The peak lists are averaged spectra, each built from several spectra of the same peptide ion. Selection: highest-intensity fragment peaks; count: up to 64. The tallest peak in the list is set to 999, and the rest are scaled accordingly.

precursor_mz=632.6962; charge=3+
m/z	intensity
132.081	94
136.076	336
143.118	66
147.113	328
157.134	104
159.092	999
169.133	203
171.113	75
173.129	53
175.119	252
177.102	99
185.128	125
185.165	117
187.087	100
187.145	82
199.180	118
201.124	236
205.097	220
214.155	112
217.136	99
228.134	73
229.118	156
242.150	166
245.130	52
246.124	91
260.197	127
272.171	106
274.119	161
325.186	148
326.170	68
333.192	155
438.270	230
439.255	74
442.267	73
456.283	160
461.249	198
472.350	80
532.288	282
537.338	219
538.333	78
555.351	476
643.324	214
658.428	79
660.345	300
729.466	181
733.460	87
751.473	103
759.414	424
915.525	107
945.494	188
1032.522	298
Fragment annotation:
* 147.113 = y1
* 159.092 = immonium W
* 173.129 = internal IS-CO
* 201.124 = internal IS
* 214.155 = a2
* 228.134 = internal VQ
* 242.150 = b2
* 246.124 = internal SW-CO
* 274.119 = internal SW
* 325.186 = b3-H2O
* 326.170 = b3-NH3
* 333.192 = y2
* 438.270 = b4-H2O
* 439.255 = b4-NH3
* 456.283 = b4
* 461.249 = y4
* 532.288 = y5
* 537.338 = b5-H2O
* 538.333 = b5-H2O isotope
* 555.351 = b5
* 643.324 = y6-NH3
* 660.345 = y6
* 733.460 = b7-H2O
* 751.473 = b7
* 759.414 = y7
* 945.494 = y8
* 1032.522 = y9
Candidates:
#1 QITLVPVISWVQAGAWK (confidence 99%)
Share of listed intensity explained: 66%
Bonds covered: 12 of 16
Order not fixed by the main ion series: Q1-I2, T3-L4, P6-V7, G14-A15

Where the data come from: Organism(s): Escherichia coli. Fragmentation: HCD.